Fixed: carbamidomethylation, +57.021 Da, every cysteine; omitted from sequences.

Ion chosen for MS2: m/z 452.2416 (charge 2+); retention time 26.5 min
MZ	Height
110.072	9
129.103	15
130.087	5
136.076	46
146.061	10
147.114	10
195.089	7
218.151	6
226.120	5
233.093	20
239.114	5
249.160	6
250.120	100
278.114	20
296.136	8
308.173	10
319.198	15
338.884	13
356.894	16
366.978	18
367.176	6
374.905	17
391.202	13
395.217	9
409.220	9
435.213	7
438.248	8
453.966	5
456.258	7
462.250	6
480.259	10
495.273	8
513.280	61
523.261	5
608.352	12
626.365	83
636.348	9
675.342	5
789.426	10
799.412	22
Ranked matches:
1. NYLGHTAK (prob. 0.99)
Mass error: +8.4 ppm | Intensity explained: 73% | Protein match: Stress-70 protein, mitochondrial (HSPA9, P38646) | Protein positions: 180-187 | Residues the ladder does not order: none
Fragment matches: a2 (250.120); y6 (626.365); y5 (513.280); imm Y (136.076); b2 (278.114); y3 (319.198); y1-H2O (129.103); b3 (391.202); y6-H2O (608.352); int LGH (308.173); y7 (789.426); y1 (147.114); y7 2+ (395.217); int LGHT (409.220); imm H (110.072); int GHT (296.136); y5-H2O (495.273); y4-H2O (438.248); y4 (456.258); int GH (195.089); int GHTA (367.176); y2 (218.151); y1-NH3 (130.087); int HT (239.114)

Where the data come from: Sampled organism(s): Homo sapiens. Fragmentation: HCD.